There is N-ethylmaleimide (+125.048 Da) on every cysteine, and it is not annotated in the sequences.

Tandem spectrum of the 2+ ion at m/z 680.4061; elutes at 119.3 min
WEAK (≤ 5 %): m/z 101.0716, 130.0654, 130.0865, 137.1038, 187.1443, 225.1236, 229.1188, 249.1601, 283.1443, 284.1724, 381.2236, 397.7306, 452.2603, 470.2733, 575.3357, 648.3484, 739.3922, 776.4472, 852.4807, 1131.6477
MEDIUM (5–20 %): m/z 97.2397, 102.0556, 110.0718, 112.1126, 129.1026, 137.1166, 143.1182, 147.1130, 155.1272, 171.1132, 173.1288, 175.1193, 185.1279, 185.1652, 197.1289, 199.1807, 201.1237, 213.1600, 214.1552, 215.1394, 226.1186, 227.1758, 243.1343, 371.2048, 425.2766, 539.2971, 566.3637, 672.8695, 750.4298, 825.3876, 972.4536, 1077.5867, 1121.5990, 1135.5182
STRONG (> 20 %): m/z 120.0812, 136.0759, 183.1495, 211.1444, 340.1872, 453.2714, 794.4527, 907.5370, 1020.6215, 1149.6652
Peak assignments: [(794.4527, "y7"), (340.1872, "b3"), (183.1495, "a2"), (453.2714, "b4"), (211.1444, "b2"), (907.5370, "y8"), (1149.6652, "y10"), (1020.6215, "y9"), (199.1807, "IL-CO internal"), (110.0718, "imm(H)"), (129.1026, "y1-H2O"), (371.2048, "y3"), (425.2766, "a4"), (227.1758, "IL internal"), (185.1652, "LV-CO internal"), (147.1130, "y1"), (243.1343, "LE internal"), (215.1394, "LE-CO internal"), (102.0556, "imm(E)"), (213.1600, "LV internal"), (130.0865, "y1-NH3"), (284.1724, "y2"), (1131.6477, "y10-H2O"), (452.2603, "y4-H2O"), (776.4472, "y7-H2O"), (575.3357, "y10(2+)"), (225.1236, "LE-H2O internal"), (648.3484, "PNLVSH internal"), (397.7306, "y7(2+)"), (470.2733, "y4")]
Putative peptide: [+26.0157]-ALEILPNLVSHK
ID confidence: fairly confident, 85%
Runners-up: none
Theoretical neutral mass: 1358.7922 Da
Precursor mass error: +4.0 ppm
Share of listed intensity explained: 70%
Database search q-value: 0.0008
Species: Drosophila melanogaster
Neutral mass: 1358.798 Da

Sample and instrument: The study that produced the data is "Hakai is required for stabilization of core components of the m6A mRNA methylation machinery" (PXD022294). Taxonomy: Drosophila melanogaster. Conditions of this sample: strain: S2R+; material: cells; silac mix: Hakai knockdown (heavy) vs lacZ control knockdown (light), forward. The peptides result from digestion with trypsin. Peptides were fragmented with HCD and the spectra were recorded on Q Exactive Plus.